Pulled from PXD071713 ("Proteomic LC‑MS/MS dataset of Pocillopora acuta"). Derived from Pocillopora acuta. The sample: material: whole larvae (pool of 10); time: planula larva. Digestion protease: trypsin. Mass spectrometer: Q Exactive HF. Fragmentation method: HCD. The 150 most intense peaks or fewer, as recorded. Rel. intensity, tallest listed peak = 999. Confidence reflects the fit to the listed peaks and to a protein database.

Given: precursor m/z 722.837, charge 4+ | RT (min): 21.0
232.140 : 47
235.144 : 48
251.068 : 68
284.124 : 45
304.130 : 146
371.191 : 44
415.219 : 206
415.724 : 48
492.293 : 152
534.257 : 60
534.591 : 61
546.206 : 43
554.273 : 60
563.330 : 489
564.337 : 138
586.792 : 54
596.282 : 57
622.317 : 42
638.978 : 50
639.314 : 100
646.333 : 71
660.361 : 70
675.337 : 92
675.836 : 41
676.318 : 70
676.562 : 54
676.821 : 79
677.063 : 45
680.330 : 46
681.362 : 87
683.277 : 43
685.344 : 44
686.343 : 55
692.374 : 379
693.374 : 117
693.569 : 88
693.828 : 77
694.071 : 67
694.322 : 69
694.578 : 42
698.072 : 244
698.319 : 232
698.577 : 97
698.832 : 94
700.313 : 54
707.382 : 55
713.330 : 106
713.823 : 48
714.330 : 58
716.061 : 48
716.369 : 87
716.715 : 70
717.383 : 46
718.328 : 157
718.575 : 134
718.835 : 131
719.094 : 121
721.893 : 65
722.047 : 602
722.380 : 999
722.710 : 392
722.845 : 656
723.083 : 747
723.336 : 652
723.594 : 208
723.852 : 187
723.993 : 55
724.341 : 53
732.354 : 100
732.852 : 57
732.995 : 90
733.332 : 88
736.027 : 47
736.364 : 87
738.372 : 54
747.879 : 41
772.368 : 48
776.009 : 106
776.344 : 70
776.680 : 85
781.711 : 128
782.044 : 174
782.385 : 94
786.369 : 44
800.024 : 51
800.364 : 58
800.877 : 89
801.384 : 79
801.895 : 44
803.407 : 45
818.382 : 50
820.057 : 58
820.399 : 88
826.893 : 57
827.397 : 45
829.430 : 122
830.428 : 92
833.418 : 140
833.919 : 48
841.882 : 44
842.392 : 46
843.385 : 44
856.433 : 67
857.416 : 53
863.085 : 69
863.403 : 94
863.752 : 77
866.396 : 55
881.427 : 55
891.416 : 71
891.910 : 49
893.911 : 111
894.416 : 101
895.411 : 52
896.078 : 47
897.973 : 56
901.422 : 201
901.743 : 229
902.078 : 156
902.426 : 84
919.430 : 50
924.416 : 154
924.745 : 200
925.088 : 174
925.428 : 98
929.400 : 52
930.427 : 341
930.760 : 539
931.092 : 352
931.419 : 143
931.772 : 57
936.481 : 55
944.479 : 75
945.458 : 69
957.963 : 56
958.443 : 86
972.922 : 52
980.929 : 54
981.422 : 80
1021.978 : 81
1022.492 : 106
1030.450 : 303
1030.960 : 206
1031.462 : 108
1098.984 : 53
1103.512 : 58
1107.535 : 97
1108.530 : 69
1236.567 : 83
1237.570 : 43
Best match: VSDEDHYKKGEHNLEYDHEAFLGR, probability 0.99
Chemical formula: C126H182N36O43 | Calculated monoisotopic mass: 2887.3161 Da | Explained intensity: 45% | Cleavages seen: 19 of 23 | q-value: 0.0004
Annotated peaks: 232.140 (y2), 492.293 (y4), 563.330 (y5), 692.374 (y6), 829.430 (y7), 415.219 (y7^2), 944.479 (y8), 1107.535 (y9), 554.273 (y9^2), 1236.567 (y10), 675.337 (y11^2), 732.354 (y12^2), 800.877 (y13^2), 534.257 (y13^3), 893.911 (y15^2), 596.282 (y15^3), 957.963 (y16^2), 638.978 (y16^3), 736.027 (y18^3), 781.711 (y19^3), 820.057 (y20^3), 863.085 (y21^3), 901.422 (y22^3), 676.318 (y22^4), 930.427 (y23^3), 698.072 (y23^4), 546.206 (b5), 683.277 (b6), 713.330 (b12^2), 826.893 (b14^2), 891.416 (b15^2), 972.922 (b16^2), 1030.450 (b17^2), 1098.984 (b18^2), 732.995 (b18^3), 776.009 (b19^3), 284.124 (b3-H2O), 818.382 (b14-NH3^2), 718.328 (parent-H2O^4), 718.575 (parent-NH3^4), 415.724 (y7^2 iso1), 534.591 (y13^3 iso1), 564.337 (y5 iso1), 639.314 (y16^3 iso1), 675.836 (y11^2 iso1), 693.374 (y6 iso1), 698.319 (y23^4 iso1), 732.852 (y12^2 iso1), 733.332 (b18^3 iso1), 736.364 (y18^3 iso1), 776.344 (b19^3 iso1), 776.680 (b19^3 iso2), 782.044 (y19^3 iso1), 782.385 (y19^3 iso2), 801.384 (y13^2 iso1), 820.399 (y20^3 iso1), 827.397 (b14^2 iso1), 830.428 (y7 iso1), 891.910 (b15^2 iso1), 894.416 (y15^2 iso1), 930.760 (y23^3 iso1), 931.092 (y23^3 iso2), 931.419 (y23^3 iso3), 1030.960 (b17^2 iso1), 1031.462 (b17^2 iso2), 1108.530 (y9 iso1), 1237.570 (y10 iso1)